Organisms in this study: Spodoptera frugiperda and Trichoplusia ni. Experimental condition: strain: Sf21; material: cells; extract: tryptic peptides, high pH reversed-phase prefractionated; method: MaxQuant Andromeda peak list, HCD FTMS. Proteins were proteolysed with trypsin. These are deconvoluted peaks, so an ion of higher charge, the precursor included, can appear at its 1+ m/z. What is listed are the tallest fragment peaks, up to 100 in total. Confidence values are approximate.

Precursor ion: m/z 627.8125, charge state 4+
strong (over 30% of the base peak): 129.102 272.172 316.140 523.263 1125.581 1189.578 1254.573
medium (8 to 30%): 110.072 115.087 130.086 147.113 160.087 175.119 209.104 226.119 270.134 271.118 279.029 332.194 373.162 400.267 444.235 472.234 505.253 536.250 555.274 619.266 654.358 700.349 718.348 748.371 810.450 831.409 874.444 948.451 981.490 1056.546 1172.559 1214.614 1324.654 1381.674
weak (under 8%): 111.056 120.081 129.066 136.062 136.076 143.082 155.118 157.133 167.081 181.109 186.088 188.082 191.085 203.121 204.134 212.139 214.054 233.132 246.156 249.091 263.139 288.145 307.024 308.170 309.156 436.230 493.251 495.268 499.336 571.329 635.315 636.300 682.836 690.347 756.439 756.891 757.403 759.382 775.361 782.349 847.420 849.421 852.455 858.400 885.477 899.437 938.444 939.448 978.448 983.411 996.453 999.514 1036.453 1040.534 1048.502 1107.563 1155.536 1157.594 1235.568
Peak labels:
y1 +R 175.119
y2 +P 272.172
y3 +K 400.267
y4 +V 499.336
y6 +EQ 756.439
y7 +E 885.477
y8 +N 999.514
y9 +G 1056.546
y10 +T 1157.594
y11 +G 1214.614
y13++ +GQ 700.349
y14++ +L 756.891
b2 +HA 209.104
b3 +V 308.170
b5 +GA 436.230
b6 +S 523.263
b8 +PQ 748.371
b9 +T 849.421
b10 +M[+15.9949] 996.453
b11++ +L 555.274
y12-H2O 1324.654
y13-H2O 1381.674
b6-H2O 505.253
b9-H2O 831.409
b10-H2O 978.448
a2 181.109
a6 495.268
immonium H 110.072
Proposed sequence: HAVGASPQTM[+15.9949]LGQGTGNEEQVKPR
Confidence: near certain
Mods: oxidation on M10
Monoisotopic mass: 2507.2187 Da
Intensity explained: 30%
Bonds covered: 18 of 23
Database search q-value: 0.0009
Observed mass: 2507.221 Da